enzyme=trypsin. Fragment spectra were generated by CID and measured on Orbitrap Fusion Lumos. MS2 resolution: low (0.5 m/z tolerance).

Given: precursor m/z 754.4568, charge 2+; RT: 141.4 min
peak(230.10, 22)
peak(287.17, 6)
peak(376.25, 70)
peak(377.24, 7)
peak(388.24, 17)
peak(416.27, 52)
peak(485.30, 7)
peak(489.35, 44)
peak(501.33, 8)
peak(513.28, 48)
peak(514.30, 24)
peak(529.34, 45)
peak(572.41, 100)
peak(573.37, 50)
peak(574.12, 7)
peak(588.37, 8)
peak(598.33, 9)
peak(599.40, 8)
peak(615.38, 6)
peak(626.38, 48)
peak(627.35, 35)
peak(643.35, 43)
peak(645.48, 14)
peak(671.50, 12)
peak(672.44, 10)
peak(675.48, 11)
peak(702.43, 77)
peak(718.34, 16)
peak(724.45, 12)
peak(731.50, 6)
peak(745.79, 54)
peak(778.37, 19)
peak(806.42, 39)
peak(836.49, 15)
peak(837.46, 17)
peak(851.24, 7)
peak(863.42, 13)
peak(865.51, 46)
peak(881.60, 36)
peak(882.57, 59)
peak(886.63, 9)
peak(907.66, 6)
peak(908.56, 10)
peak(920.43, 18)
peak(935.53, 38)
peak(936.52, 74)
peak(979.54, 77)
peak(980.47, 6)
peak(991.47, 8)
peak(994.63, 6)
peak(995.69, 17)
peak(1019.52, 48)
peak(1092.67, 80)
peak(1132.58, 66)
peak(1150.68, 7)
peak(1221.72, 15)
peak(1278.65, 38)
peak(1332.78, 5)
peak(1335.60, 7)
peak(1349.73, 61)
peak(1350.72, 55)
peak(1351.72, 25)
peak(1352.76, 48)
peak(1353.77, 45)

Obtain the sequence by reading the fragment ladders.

In neutral form, the 2+ precursor at m/z 754.4568 has a mass of 1506.899 Da.

Reading from the C-terminal end, the y series starts at water plus a proton (19.018):
y1 376.25: +357.23 = K(+229.16)
y2 489.35: +113.10 = L/I
y3 588.37: +99.02 = V
y4 645.48: +57.11 = G
y5 702.43: +56.95 = G
y6 865.51: +163.08 = Y
y7 979.54: +114.03 = N
y8 1092.67: +113.13 = L/I
Last y ion to whole peptide (MH+): 415.24 = W with the terminal +229.16

b ladder, starting at 1.007 for a proton, read from the N-terminus:
b1 416.27: +415.26 = W with the terminal +229.16
b2 529.34: +113.07 = L/I
b3 643.35: +114.01 = N
b4 806.42: +163.07 = Y
b5 863.42: +57.00 = G
b6 920.43: +57.01 = G
b7 1019.52: +99.09 = V
b8 1132.58: +113.06 = L/I
The whole peptide (MH+ - H2O) lies 357.32 above the last b ion, matching K(+229.16)

The matched peptide reads [TMT6plex]-WLNYGGVIK[TMT6plex] and has a calculated mass of 1506.896 Da. Note that the steps do not separate L from I.

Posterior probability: 99%
Assigned peaks:
y1+: 376.25
y1+ isotope: 377.24
a1+: 388.24
b1+: 416.27
y2+: 489.35
a2+: 501.33
b2+: 529.34
y3+: 588.37
a3+: 615.38
b3-NH3+: 626.38
b3+: 643.35
y4+: 645.48
y5+: 702.43
p-H2O++: 745.79
b4+: 806.42
b5+: 863.42
y6+: 865.51
b6+: 920.43
y7+: 979.54
y7+ isotope: 980.47
a7+: 991.47
b7+: 1019.52
y8+: 1092.67
b8+: 1132.58